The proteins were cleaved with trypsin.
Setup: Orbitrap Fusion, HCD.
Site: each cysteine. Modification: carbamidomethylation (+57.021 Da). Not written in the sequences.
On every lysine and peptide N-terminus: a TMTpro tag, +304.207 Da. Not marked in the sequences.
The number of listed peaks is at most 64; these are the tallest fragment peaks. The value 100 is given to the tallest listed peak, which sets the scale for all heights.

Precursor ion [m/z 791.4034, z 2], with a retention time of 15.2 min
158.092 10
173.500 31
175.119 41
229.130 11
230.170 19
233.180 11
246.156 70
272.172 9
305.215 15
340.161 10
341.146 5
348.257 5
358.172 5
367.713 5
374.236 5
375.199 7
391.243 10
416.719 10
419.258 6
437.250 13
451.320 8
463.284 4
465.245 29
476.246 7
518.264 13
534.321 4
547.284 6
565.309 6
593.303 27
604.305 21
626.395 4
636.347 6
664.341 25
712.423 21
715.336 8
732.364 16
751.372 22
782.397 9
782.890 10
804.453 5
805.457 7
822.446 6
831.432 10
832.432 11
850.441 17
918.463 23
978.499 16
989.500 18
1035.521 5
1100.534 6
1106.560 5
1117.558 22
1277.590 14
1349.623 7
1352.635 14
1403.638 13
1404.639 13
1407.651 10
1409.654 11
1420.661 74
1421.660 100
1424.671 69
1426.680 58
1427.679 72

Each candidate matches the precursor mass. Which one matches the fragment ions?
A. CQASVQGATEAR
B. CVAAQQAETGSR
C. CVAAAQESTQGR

Answer: A

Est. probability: 99%
Matched peaks: 246.156: y2, 175.119: y1, 465.245: b1, 593.303: b2, 664.341: b3, 918.463: y9, 751.372: b4, 1117.558: y11, 604.305: y6, 989.500: y10, 850.441: b5, 732.364: y7, 978.499: b6, 305.215: tag ion, 437.250: a1, 832.432: b5-H2O, 229.130: y2-NH3, 158.092: y1-NH3, 782.890: parent-NH3 2+, 831.432: y8, 782.397: parent-H2O 2+, 715.336: y7-NH3, 476.246: y4, 375.199: y3, 822.446: a5, 1100.534: y11-NH3, 547.284: y5, 565.309: a2, 636.347: a3, 1035.521: b7, 1106.560: b8, 358.172: y3-NH3